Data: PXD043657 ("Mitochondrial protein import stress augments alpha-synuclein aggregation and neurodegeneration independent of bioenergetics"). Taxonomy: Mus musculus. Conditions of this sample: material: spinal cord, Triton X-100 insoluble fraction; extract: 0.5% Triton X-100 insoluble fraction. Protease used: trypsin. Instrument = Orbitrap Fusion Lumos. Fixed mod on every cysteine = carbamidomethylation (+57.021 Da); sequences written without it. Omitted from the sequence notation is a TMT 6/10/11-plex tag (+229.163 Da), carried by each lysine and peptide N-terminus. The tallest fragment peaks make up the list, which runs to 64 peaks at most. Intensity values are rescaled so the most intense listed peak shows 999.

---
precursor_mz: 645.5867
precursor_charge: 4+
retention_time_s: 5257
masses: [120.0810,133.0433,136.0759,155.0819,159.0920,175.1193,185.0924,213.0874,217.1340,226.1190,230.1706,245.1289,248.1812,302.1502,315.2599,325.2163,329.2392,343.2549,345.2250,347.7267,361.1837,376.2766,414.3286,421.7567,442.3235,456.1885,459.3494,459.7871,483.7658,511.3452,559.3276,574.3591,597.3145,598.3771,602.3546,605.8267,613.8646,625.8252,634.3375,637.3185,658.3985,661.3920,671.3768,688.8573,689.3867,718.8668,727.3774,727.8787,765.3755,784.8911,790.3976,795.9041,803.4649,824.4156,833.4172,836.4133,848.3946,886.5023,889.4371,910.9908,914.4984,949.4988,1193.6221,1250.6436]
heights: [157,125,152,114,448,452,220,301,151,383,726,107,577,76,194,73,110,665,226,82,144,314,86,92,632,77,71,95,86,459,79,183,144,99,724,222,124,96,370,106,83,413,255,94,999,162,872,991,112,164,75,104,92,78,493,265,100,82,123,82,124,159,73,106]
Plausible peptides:
1. LVCSPQPDWGPFLAQHRGER (confidence 0.99)
Bond coverage: 12 of 19
Protein match: Sodium- and chloride-dependent glycine transporter 2 (Slc6a5, Q761V0)
Organism: Mus musculus
Order not fixed by the main ion series: P5-Q6, P11-F12, L13-R17, G18-E19
Interpreted peaks:
120.08 → immonium F
133.04 → immonium C(cam)
155.08 → internal-GP
159.09 → immonium W
175.12 → y_1
185.09 → internal-SP
213.09 → internal-PD
217.13 → internal-PF-28
226.12 → internal-PQ
230.17 → tag ion
245.13 → internal-PF
302.15 → internal-GPF
315.26 → a_1
343.25 → b_1
361.18 → y_3
414.33 → a_2
442.32 → b_2
456.19 → internal-PDWG
483.77 → y_8^2+
574.36 → a_3
597.31 → y_10-17^2+
602.35 → b_3
605.83 → y_10^2+
625.83 → y_11-17^2+
634.34 → y_11^2+
637.32 → y_5-17
661.39 → a_4
671.38 → b_4-18
689.39 → b_4
718.87 → y_12-17^2+
727.38 → y_12^2+
727.88 → y_12^2+ iso1
765.38 → y_6-17
784.89 → y_13^2+
824.42 → y_14-18^2+
833.42 → y_14^2+
836.41 → y_7-17
886.50 → a_6
914.50 → b_6
949.50 → y_8-17
1193.62 → y_10-17
1250.64 → y_11-17